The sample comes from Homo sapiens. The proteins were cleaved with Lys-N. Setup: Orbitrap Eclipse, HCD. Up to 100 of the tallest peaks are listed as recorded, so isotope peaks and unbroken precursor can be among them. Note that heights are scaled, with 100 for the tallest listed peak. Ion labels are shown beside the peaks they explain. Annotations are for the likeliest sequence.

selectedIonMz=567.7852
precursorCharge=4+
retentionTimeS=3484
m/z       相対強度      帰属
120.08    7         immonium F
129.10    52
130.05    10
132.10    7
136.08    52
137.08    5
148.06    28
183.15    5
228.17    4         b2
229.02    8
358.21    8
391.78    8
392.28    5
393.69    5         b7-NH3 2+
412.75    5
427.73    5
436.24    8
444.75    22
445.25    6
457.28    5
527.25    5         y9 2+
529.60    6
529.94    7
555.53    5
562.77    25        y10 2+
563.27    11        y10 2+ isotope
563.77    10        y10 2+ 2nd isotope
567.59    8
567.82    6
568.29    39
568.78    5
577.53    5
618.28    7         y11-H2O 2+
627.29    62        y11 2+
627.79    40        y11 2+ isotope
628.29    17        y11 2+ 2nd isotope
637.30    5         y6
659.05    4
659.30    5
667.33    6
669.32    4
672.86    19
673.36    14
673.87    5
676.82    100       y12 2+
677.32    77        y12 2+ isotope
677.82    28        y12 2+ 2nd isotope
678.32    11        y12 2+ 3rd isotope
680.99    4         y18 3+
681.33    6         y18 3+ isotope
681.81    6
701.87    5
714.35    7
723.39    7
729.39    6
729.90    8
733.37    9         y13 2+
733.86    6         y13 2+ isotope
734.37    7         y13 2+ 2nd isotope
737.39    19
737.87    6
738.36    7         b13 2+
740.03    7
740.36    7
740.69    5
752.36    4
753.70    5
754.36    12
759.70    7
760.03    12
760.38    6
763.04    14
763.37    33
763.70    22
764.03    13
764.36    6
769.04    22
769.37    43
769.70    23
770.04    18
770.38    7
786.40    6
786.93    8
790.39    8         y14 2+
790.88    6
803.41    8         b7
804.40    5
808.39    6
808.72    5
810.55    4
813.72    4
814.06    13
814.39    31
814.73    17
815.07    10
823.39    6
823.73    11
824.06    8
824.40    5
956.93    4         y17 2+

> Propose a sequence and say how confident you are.
KVKEGM(+15.99)NIVEAMERFGSRNG, probability 99%